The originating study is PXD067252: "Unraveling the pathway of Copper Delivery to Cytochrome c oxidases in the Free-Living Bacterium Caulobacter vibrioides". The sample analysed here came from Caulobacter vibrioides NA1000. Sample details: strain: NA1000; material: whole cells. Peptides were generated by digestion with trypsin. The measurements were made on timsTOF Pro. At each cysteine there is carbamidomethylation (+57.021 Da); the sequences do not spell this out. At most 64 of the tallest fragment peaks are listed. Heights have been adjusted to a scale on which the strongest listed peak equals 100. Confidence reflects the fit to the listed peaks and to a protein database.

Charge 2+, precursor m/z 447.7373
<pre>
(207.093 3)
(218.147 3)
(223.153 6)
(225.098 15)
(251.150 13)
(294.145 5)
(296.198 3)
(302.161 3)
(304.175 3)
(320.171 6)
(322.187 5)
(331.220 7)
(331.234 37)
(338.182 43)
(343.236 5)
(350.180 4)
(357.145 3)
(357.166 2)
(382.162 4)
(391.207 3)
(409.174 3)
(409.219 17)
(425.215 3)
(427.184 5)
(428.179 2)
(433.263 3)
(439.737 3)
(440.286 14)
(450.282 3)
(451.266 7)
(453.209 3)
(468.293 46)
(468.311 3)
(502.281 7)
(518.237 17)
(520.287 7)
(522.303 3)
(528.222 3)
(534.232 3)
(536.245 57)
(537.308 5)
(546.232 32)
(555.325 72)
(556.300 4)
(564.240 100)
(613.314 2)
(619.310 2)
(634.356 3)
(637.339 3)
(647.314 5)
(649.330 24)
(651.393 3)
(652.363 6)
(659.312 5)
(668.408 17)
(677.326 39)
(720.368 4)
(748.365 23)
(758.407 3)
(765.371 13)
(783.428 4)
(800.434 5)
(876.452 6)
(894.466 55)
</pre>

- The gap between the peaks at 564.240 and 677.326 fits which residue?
  The residue matching the gap of 113.086 is leucine or isoleucine (L/I), residue mass 113.084.

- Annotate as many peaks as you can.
  218.147 [y2], 331.234 [y3], 468.293 [y4], 555.325 [y5], 668.408 [y6], 783.428 [y7], 427.184 [b4], 564.240 [b5], 677.326 [b6], 748.365 [b7], 450.282 [y4-18], 451.266 [y4-17], 537.308 [y5-18], 409.174 [b4-18], 546.232 [b5-18], 659.312 [b6-18], 536.245 [a5], 649.330 [a6], 720.368 [a7], 894.466 [parent], 225.098 [SH internal], 251.150 [HL internal], 320.171 [LSH-18 internal], 322.187 [HLA internal], 338.182 [LSH internal], 409.219 [SHLA internal], 453.209 [DLSH internal]

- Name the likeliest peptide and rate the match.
  [Glu->pyro-Glu]-EDLSHLAK
How sure: probable, 85%
Close rivals: something unlisted - outside chance, 15%

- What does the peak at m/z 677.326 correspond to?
  That's b6 at m/z 677.326, in other words the first 6 residues (EDLSHL), charge 1+.

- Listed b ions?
  b4, b5, b6 and b7.

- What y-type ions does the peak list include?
  y2, y3, y4, y5, y6 and y7.